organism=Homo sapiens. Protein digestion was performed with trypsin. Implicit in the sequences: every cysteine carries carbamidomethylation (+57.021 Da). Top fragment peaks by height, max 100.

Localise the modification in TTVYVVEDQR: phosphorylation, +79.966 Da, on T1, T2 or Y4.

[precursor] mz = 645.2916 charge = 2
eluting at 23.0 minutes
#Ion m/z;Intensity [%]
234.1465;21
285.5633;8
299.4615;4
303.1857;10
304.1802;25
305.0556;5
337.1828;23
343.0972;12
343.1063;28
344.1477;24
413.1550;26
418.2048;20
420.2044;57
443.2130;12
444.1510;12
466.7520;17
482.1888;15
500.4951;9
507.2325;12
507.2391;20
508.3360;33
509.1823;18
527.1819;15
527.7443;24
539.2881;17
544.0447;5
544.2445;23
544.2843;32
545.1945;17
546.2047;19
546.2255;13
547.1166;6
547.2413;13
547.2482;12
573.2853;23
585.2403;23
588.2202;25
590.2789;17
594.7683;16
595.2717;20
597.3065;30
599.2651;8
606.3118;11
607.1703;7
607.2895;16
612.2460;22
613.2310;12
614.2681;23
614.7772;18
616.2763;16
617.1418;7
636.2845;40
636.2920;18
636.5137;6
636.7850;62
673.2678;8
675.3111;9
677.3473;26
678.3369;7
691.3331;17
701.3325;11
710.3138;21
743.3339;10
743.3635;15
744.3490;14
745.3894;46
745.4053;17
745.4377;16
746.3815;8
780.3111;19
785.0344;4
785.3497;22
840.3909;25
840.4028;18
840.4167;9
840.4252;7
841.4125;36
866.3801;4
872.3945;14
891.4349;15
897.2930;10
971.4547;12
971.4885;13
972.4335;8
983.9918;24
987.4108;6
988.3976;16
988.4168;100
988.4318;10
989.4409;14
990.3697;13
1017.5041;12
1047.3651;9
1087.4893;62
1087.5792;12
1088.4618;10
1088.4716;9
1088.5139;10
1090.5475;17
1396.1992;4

Localization to Y4 is in line with y8(2+) at 544.2445, y7 at 988.4168 and y8 at 1087.4893; localization to T2 is not. The observation of y8(2+) at 544.2445, y7 at 988.4168 and y8 at 1087.4893 is consistent with Y4 and inconsistent with T1. Site assignment: Y4 (TTVY[Phospho]VVEDQR).

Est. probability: 99%
Labelled peaks:
| m/z | ion |
|---|---|
| 988.42 | y7 |
| 1087.49 | y8 |
| 636.79 | parent-NH3(2+) |
| 745.39 | y6 |
| 636.28 | parent-H2O(2+) |
| 344.15 | int. VED |
| 544.24 | y8(2+) |
| 595.27 | y9(2+)+i |
| 418.20 | y3 |
| 545.19 | b4 |
| 594.77 | y9(2+) |
| 872.39 | b7 |
| 547.25 | y4 |
| 443.21 | int. VVED |
| 444.15 | int. TVY[Phospho] |
| 743.33 | b6 |
| 987.41 | b8 |